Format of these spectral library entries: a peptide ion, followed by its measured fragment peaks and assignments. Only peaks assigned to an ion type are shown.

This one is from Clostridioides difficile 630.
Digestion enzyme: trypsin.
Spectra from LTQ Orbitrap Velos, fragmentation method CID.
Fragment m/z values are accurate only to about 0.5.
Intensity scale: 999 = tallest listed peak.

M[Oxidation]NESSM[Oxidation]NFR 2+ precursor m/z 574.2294
m=245.1;h=85 (b2-NH3)
m=262.0;h=241 (b2)
m=322.2;h=111 (y2)
m=374.1;h=77 (b3-NH3)
m=391.1;h=373 (b3)
m=436.1;h=177 (y3)
m=478.1;h=135 (b4)
m=565.7;h=723 (parent-H2O++)
m=583.2;h=103 (y4)
m=670.3;h=339 (y5)
m=671.3;h=113 (y5 isotope)
m=757.3;h=999 (y6)
m=758.4;h=234 (y6 isotope)
m=886.4;h=436 (y7)
m=887.4;h=119 (y7 isotope)
m=1000.5;h=79 (y8)
Reliability: confident, 99%